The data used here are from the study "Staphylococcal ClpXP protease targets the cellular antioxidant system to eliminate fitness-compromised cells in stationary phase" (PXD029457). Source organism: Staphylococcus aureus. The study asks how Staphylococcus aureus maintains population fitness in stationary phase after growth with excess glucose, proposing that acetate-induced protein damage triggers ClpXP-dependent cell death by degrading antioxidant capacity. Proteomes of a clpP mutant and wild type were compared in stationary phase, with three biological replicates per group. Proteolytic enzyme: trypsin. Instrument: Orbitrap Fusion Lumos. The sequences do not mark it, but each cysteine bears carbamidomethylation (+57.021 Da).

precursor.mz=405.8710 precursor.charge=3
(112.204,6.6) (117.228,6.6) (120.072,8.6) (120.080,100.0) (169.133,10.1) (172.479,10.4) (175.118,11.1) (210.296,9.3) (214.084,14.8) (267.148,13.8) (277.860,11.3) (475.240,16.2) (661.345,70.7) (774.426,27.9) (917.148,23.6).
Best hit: FFM(ox)ISVHYR
Est. probability: 0.99
Modifications: oxidation on M3; Formula: C58H82N14O13S; Theoretical neutral mass: 1214.5907 Da; Mass error: +0.4 ppm; Cleavages seen: 4 of 8; Stretches of unproven order: F1-M3, S5-V6, H7-Y8
Explained peaks: 120.080 imm F | 175.118 y1 | 267.148 a2 | 475.240 y3 | 661.345 y5 | 774.426 y6